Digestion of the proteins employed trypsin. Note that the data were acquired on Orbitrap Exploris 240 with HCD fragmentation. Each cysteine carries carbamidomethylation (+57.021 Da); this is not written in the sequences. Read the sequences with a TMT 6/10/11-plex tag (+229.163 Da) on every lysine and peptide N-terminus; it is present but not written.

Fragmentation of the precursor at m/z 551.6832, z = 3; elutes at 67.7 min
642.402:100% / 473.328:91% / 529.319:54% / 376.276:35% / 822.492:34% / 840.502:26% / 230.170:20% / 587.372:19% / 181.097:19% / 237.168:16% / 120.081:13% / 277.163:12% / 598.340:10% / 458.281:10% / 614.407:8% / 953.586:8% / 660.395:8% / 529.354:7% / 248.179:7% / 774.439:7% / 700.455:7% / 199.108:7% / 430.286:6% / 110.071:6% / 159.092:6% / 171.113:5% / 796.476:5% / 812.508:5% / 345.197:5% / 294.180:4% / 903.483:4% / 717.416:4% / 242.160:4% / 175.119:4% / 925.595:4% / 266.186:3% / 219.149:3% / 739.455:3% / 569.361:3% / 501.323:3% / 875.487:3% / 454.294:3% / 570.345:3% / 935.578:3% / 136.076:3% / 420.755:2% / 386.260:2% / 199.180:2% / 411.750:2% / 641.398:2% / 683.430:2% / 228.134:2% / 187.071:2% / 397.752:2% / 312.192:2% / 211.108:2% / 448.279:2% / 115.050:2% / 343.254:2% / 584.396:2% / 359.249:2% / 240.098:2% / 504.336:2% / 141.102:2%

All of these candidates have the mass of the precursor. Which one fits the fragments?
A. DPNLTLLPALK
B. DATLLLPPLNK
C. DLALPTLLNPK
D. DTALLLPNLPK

C, peptide DLALPTLLNPK. How many b and y ions match? 2 for A, 4 for B, 12 for C and 6 for D.

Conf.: 99%
Interpreted peaks:
ion	m/z
y1	376.276
y2	473.328
y2^2	237.168
y3	587.372
y4	700.455
b1	345.197
b2	458.281
b3	529.319
b4	642.402
b5	739.455
b6	840.502
b7	953.586
y1-NH3	359.249
y3-H2O	569.361
y3-NH3	570.345
y4-NH3	683.430
b6-H2O	822.492
b7-H2O	935.578
a2	430.286
a3	501.323
a4	614.407
a6	812.508
a7	925.595
internal-PT-CO	171.113
internal-PT-H2O	181.097
internal-PT	199.108
internal-LN	228.134
internal-LPT-H2O	294.180
internal-LPT	312.192
tag ion	230.170